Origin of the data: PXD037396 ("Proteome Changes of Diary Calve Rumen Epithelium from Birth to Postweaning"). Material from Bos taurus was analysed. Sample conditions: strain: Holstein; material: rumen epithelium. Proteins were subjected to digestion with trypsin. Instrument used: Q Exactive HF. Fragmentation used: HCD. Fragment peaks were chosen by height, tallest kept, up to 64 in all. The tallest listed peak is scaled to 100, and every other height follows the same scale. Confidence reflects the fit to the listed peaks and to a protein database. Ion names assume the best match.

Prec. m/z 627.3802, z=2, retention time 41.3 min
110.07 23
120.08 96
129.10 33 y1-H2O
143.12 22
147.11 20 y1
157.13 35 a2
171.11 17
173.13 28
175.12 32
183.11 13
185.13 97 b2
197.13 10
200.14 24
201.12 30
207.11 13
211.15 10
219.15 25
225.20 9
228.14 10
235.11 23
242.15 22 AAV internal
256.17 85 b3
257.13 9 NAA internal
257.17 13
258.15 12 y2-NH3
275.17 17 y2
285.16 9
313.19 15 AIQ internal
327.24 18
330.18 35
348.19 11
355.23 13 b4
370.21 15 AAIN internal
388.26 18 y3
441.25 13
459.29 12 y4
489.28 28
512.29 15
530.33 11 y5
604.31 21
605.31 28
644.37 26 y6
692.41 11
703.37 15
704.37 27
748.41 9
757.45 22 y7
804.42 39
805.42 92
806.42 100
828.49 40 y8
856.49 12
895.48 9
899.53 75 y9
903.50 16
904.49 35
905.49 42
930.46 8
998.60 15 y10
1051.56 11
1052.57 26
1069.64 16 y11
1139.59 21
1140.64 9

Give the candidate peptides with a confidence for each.
LAAVAAINAAIQK
How sure: 0.99

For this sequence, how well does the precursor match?
A theoretical m/z of 627.3824 puts the error at -3.6 ppm.

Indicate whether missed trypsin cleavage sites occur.
There are none.